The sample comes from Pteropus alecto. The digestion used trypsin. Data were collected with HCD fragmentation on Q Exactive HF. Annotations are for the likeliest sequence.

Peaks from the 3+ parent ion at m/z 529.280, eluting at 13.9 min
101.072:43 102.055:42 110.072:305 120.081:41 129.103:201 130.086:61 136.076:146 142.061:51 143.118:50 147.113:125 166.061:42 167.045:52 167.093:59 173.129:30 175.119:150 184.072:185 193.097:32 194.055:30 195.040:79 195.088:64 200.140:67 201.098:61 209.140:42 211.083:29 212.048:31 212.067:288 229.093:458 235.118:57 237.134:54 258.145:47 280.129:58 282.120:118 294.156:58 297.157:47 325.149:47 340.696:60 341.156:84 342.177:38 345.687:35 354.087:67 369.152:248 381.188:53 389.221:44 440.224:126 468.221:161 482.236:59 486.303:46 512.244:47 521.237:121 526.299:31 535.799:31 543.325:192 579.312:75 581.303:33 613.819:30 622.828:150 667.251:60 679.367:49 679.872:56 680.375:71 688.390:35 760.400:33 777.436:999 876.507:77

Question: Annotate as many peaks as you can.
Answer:
y1 +R 175.119
y4 +PLT 486.303
y5 +G 543.325
y6++ +H 340.696
y7 +P 777.436
y7++ 389.221
y8 +V 876.507
y10++ +GH 535.799
y11++ +S 579.312
y12++ +S 622.828
y13++ +I 679.367
b2 +NN 229.093
b3 +I 342.177
y5-NH3 526.299
y12-H2O++ 613.819
b2-H2O 211.083
b2-NH3 212.067
b3-NH3 325.149
a2 201.098
internal-GH-CO 167.093
internal-GH 195.088
internal-HV-CO 209.140
internal-PH 235.118
internal-HV 237.134
internal-SGH 282.120
internal-GHV 294.156
internal-SSGH 369.152
internal-SGHV 381.188
H immonium 110.072
y13++ iso1 679.872
y13++ iso2 680.375

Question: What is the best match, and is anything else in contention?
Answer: NNISSGHVPHGPLTR
How sure: 0.99

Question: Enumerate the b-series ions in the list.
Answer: b2 and b3.

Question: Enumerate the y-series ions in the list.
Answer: y1, y4, y5, y6, y7, y8, y10, y11, y12 and y13.

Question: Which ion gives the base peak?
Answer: m/z 777.436 is due to y7, that is, the last 7 residues (PHGPLTR), charge 1+.